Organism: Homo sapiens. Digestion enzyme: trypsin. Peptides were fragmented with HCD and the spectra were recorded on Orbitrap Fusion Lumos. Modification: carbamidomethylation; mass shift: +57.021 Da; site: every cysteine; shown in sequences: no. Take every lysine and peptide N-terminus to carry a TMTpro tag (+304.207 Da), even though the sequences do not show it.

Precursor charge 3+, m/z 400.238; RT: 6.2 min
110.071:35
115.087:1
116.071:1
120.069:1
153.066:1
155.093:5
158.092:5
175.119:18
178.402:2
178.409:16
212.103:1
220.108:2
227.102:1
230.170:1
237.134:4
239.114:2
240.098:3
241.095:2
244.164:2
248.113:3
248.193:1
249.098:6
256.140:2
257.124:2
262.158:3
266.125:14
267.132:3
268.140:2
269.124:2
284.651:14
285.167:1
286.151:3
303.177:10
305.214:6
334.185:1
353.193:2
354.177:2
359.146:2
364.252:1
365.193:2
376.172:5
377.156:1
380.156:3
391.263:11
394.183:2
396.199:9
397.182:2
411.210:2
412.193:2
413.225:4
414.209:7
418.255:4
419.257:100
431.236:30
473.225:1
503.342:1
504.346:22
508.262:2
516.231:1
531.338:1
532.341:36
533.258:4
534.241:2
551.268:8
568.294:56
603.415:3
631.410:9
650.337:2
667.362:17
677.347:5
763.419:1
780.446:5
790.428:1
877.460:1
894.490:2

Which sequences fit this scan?
NIVHQQR
Estimated confidence: confident, 99%

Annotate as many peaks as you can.
419.257,b1
568.294,y4
532.341,b2
110.071,Imm-H
431.236,y3
504.346,a2
175.119,y1
667.362,y5
266.125,int. HQ
284.651,y4++
391.263,a1
303.177,y2
631.410,b3
551.268,y4-NH3
414.209,y3-NH3
305.214,whole tag
780.446,y6
158.092,y1-NH3
237.134,int. VH
413.225,y3-H2O
286.151,y2-NH3
603.415,a3
257.124,int. QQ
365.193,int. VHQ
394.183,int. HQQ
650.337,y5-NH3
285.167,y2-H2O
334.185,y5++
763.419,y6-NH3

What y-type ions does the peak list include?
y1, y2, y3, y4, y5 and y6.

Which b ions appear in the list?
b1, b2 and b3.

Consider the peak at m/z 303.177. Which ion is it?
m/z 303.177, ion y2, the last 2 residues (QR), charge 1+.

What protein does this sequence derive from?
F-BAR and double SH3 domains protein 2 (FCHSD2, O94868), residues 341 to 347.